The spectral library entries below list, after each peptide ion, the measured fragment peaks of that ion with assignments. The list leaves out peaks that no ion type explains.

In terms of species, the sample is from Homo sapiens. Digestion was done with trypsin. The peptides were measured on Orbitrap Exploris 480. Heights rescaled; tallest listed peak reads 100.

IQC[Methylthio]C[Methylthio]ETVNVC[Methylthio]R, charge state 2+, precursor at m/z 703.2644
101.0707 2 imm(Q)
175.1190 2 y1
214.1539 2 a2
225.1232 9 b2-NH3
242.1503 28 b2
324.1164 3 y2
391.1463 4 b3
537.2300 6 y4
637.7161 13 y10-H2O++
737.3473 11 y6
866.3890 11 y7
1015.3820 17 y8
1164.3806 100 y9
1275.4203 6 y10-NH3
Match probability: 99%

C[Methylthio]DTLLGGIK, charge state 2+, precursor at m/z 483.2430
237.0371 30 a2
265.0310 50 b2
366.0735 21 b3
374.2406 34 y4
487.3252 91 y5
600.4104 48 y6
701.4541 100 y7
Match probability: 99%